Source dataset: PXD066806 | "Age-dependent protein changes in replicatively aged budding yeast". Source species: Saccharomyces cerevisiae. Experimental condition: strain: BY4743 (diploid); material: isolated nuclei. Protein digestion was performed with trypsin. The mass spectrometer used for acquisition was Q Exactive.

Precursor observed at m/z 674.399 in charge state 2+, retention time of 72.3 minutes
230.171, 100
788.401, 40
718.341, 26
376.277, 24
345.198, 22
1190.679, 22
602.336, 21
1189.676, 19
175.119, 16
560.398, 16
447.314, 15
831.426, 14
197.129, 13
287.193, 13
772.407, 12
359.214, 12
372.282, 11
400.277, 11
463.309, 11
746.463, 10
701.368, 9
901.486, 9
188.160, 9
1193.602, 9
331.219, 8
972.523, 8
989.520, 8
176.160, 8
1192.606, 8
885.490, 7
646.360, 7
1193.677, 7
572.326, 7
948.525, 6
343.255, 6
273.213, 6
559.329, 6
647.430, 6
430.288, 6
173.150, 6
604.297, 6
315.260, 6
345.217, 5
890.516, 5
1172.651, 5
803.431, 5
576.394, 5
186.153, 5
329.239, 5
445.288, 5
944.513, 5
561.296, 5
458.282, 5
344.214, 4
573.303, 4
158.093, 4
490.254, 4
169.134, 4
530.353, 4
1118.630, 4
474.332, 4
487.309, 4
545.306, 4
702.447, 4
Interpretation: (tmt)-GISDADIAK(tmt) [near certain, 99%]
PTMs: a TMT 6/10/11-plex tag on the N-terminus and a TMT 6/10/11-plex tag on K9
Formula: C53[13C]8H104N12[15N]2O19
Explained intensity: 43%
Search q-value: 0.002
Protein match: Phosphoglycerate mutase 1 (GPM1, P00950)
Location: 195-203
Termini: one end was not made by the enzyme
Interpreted peaks: [(230.171, "intact tag"), (788.401, "b6"), (376.277, "y1"), (602.336, "b4"), (560.398, "y3"), (447.314, "y2"), (287.193, "b1"), (372.282, "a2"), (400.277, "b2"), (746.463, "y5"), (901.486, "b7"), (972.523, "b8"), (948.525, "y7"), (430.288, "y2-NH3"), (487.309, "b3")]